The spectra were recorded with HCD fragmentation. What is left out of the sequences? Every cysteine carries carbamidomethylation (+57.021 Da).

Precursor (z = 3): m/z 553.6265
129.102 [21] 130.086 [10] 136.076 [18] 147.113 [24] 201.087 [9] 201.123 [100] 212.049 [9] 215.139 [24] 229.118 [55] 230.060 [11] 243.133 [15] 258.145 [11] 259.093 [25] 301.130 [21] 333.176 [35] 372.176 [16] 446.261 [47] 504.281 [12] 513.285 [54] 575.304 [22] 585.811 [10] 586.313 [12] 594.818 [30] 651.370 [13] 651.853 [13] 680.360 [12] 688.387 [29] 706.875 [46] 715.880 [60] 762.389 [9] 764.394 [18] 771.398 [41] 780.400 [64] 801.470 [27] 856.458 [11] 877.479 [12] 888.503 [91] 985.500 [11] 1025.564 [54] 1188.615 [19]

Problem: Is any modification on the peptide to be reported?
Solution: Modifications to report: none.

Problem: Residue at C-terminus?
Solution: Lysine (K).

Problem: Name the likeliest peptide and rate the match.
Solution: VEELYHSLLELGEK
Confidence: secure

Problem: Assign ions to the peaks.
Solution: 201.12 is a2, 888.50 is y8, 780.40 is y13^2, 715.88 is y12^2, 229.12 is b2, 513.29 is y9^2, 1025.56 is y9, 446.26 is y4, 706.88 is y12-H2O^2, 771.40 is y13-H2O^2, 333.18 is y3, 594.82 is y10^2, 688.39 is y6, 801.47 is y7, 259.09 is internal EE, 215.14 is internal EL-CO, 147.11 is y1, 575.30 is y5, 301.13 is internal YH, 129.10 is y1-H2O, 136.08 is imm. Y, 372.18 is internal EEL, 243.13 is internal EL, 504.28 is y9-H2O^2, 586.31 is y10-H2O^2 M+1, 258.15 is y2-H2O, 585.81 is y10-H2O^2, 130.09 is y1-NH3